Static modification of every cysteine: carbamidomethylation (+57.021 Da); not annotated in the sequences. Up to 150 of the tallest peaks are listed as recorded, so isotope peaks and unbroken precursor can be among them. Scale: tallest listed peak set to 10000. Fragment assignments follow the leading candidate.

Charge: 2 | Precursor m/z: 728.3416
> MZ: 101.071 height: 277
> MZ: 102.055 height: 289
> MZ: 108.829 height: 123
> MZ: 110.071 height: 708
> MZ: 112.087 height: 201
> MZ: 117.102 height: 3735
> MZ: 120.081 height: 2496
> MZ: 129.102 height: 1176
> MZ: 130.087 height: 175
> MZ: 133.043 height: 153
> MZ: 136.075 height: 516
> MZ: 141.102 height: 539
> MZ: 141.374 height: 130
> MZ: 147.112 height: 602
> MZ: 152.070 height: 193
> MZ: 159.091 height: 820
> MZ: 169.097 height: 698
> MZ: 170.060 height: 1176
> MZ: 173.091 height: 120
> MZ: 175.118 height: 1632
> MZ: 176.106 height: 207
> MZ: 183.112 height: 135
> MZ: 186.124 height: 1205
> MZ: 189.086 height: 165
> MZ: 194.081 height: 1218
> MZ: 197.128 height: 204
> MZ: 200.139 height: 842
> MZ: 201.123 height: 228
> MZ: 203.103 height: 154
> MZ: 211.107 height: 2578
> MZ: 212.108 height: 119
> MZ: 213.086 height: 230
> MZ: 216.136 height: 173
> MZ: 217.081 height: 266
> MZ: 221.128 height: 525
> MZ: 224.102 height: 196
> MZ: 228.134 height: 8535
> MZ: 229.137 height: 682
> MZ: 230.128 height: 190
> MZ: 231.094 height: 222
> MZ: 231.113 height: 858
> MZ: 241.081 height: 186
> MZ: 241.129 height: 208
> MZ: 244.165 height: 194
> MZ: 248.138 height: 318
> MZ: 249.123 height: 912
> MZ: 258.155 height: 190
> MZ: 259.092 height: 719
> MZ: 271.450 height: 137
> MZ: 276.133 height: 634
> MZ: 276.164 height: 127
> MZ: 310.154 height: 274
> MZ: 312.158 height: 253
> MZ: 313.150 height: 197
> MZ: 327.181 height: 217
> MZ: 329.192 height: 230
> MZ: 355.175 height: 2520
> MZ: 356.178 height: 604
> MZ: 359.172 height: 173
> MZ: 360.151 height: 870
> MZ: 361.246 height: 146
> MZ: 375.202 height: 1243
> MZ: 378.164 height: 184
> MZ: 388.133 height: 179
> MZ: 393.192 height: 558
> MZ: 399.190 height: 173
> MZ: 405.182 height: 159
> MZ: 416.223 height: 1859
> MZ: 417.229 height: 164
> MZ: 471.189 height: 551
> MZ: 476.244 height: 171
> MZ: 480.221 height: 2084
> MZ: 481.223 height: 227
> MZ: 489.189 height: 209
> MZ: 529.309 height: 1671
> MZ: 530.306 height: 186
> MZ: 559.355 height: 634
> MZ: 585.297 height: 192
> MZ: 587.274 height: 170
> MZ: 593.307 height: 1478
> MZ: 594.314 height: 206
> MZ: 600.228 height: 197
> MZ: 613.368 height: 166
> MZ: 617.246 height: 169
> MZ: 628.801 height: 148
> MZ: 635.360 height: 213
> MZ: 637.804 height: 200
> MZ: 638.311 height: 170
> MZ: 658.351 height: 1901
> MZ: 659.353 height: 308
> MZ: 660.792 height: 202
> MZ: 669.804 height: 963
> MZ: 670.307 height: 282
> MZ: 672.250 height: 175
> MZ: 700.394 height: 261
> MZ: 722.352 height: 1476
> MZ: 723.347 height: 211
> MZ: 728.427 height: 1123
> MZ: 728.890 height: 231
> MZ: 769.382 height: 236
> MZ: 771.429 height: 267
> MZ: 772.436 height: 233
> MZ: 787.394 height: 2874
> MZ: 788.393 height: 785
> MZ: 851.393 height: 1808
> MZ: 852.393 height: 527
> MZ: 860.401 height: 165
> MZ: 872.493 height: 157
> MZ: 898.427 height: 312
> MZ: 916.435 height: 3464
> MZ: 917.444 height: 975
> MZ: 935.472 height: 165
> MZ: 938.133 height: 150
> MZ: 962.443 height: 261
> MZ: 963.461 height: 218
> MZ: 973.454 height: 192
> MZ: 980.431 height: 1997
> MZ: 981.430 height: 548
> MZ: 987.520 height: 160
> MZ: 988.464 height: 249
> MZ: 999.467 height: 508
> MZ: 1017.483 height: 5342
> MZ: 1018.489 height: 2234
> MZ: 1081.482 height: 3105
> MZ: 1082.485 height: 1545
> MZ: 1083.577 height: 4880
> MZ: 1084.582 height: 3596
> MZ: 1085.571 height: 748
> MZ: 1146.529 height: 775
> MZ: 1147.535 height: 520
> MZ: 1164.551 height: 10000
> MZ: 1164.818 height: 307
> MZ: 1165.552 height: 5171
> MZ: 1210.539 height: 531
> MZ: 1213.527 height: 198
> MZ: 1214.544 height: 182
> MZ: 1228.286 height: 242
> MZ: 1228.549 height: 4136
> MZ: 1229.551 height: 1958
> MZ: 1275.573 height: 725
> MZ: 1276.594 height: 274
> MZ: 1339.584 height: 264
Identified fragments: 1164.551 [y10-CH4SO] | 228.134 [b2] | 1017.483 [y9-CH4SO] | 1165.552 [y10-CH4SO 13C] | 1228.549 [y10] | 916.435 [y8-CH4SO] | 1081.482 [y9] | 787.394 [y7-CH4SO] | 211.107 [b2-NH3] | 120.081 [immonium F] | 1018.489 [y9-CH4SO 13C] | 480.221 [y4] | 980.431 [y8] | 1229.551 [y10 13C] | 658.351 [y6-CH4SO] | 416.223 [y4-CH4SO] | 851.393 [y7] | 529.309 [y5-CH4SO] | 175.118 [y1] | 1082.485 [y9 13C] | 593.307 [y5] | 722.352 [y6] | 375.202 [b3] | 917.444 [y8-CH4SO 13C] | 669.804 [y11-H2O++] | 200.139 [a2] | 788.393 [y7-CH4SO 13C] | 229.137 [b2 13C] | 393.192 [y3] | 981.430 [y8 13C] | 1210.539 [y10-H2O] | 852.393 [y7 13C] | 659.353 [y6-CH4SO 13C] | 102.055 [immonium E] | 670.307 [y11-H2O++ 13C] | 101.071 [immonium Q] | 1339.584 [y11-NH3] | 329.192 [y3-CH4SO] | 481.223 [y4 13C] | 594.314 [y5 13C] | 112.087 [immonium R-NH3] | 258.155 [y2-CH4SO] | 378.164 [internal FTE] | 388.133 [internal EEE] | 476.244 [b4] | 587.274 [b5-H2O] | 417.229 [y4-CH4SO 13C]
First choice: VQFTEEEISAM(ox)R, 99%
Modified residues: oxidation on M11
Elemental formula: C61H98N16O23S
Theoretical neutral mass: 1454.6711 Da
Backbone bonds with an ion: 9 of 11
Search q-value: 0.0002

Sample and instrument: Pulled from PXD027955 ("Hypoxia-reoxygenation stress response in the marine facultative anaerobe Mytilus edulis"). The origin of the sample is Mytilus edulis. Digestive gland mitochondria; Pro-Q Diamond phosphoprotein enrichment; short SDS-PAGE, in-gel reduction, alkylation, trypsin digestion, StageTip cleanup; nano-LC reversed phase ESI-MS/MS on Q Exactive Plus, label-free. Sample details: material: digestive gland mitochondria; extract: phosphoprotein enrichment; treatment: hypoxia-reoxygenation (10 min anoxia, 15 min reoxygenation). Digestion: trypsin.